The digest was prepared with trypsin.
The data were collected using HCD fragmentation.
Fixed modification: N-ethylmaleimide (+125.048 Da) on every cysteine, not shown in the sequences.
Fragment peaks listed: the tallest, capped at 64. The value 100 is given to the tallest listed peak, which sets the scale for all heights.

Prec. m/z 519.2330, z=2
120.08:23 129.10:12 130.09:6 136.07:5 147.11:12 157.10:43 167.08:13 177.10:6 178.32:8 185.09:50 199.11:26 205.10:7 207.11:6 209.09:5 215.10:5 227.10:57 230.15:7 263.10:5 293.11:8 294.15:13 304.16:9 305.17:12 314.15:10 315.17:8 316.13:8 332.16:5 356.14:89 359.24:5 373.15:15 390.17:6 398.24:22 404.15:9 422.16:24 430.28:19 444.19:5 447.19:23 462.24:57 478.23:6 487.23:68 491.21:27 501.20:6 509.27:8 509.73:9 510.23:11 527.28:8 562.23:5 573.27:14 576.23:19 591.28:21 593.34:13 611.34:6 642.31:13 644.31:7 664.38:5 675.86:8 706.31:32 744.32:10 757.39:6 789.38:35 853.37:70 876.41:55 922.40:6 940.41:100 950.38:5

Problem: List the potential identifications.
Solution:
1. PSFDEPAM(+15.99)K, almost certain, 99%

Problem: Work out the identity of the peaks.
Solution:
120.08	imm. F
129.10	y(1)-H2O
130.09	y(1)-NH3
147.11	y(1)
157.10	a(2)
167.08	b(2)-H2O
185.09	b(2)
199.11	EP-CO internal
209.09	EP-H2O internal
227.10	EP internal
230.15	y(2)-CH4SO
263.10	FD internal
294.15	y(2)
304.16	a(3)
314.15	b(3)-H2O
316.13	PAM(+15.99) internal
332.16	b(3)
398.24	y(4)-CH4SO
447.19	b(4)
462.24	y(4)
487.23	precursor-CH4SO++
510.23	precursor-H2O++
527.28	y(5)-CH4SO
573.27	y(5)-H2O
576.23	b(5)
591.28	y(5)
642.31	y(6)-CH4SO
706.31	y(6)
744.32	b(7)
789.38	y(7)-CH4SO
853.37	y(7)
876.41	y(8)-CH4SO
922.40	y(8)-H2O
940.41	y(8)